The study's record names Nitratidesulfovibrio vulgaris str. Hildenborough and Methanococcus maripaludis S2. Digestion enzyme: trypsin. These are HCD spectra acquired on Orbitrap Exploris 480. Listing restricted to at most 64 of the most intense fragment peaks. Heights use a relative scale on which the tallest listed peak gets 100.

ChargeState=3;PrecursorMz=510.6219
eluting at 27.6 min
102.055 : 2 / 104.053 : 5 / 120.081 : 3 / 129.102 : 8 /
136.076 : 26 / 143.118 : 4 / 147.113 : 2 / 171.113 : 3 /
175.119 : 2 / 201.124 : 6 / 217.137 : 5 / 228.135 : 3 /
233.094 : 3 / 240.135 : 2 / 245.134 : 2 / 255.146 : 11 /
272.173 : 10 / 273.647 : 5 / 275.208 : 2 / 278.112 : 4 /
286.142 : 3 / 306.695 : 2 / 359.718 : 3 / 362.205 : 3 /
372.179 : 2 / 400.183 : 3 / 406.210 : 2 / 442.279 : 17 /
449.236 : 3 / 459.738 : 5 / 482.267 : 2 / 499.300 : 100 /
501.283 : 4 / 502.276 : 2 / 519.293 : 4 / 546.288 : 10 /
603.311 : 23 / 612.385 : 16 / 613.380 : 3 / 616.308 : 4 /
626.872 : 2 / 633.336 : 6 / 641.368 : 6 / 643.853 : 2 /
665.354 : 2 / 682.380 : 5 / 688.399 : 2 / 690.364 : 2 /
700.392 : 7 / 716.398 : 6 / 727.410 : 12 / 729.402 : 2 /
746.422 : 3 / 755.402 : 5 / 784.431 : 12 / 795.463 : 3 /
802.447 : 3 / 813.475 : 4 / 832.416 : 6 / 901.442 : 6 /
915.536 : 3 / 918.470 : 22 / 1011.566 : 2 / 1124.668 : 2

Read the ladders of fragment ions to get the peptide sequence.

For precursor m/z 510.6219 and charge 3+: neutral mass 1528.844 Da.

From a start of water plus a proton (19.018), the y ions read from the C-terminal end:
y1 175.119: +156.101 = R
y2 272.173: +97.054 = P
y4 442.279: +170.106 = perhaps A + V, or G + L/I (order unknown)
y5 499.300: +57.021 = G
y6 612.385: +113.085 = L/I
y7 727.410: +115.025 = D
y8 784.431: +57.021 = G
y10 1011.566: +227.135 = perhaps A + R, or L/I + N, or Q + V (order unknown)
Delta (MH+ - last y): 518.29 = an open gap

b ions in order from the N-terminus, measured from a proton (1.007):
b2 278.112: +277.105 = perhaps N + Y (order unknown)
b3 406.210: +128.098 = K
b4 519.293: +113.083 = L/I
b5 633.336: +114.043 = N
b6 746.422: +113.086 = L/I
b8 918.470: +172.048 = perhaps D + G (order unknown)

From these steps alone: {277.105}KLNLGDLG{170.106}PR. Leu and Ile weigh the same, so both are written L.

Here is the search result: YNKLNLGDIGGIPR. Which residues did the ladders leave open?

277.105 Da is YN, whose residues add up to 277.106.
170.106 Da is GI, whose residues add up to 170.106.
Calculated mass 1528.836 Da; observed 1528.844 Da.

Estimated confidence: 0.99
Identified fragments: [(499.300, "y5"), (136.076, "Imm-Y"), (918.470, "b8"), (442.279, "y4"), (612.385, "y6"), (784.431, "y8"), (727.410, "y7"), (255.146, "y2-NH3"), (272.173, "y2"), (633.336, "b5"), (901.442, "b8-NH3"), (459.738, "b8^2"), (143.118, "LG-CO internal"), (501.283, "b4-H2O"), (278.112, "b2"), (616.308, "b5-NH3"), (519.293, "b4"), (286.142, "LGD internal"), (228.135, "LN internal"), (746.422, "b6"), (171.113, "LG internal"), (400.183, "NLGD internal"), (406.210, "b3"), (1011.566, "y10"), (482.267, "y5-NH3"), (729.402, "b6-NH3"), (175.119, "y1"), (626.872, "y12^2"), (306.695, "y6^2")]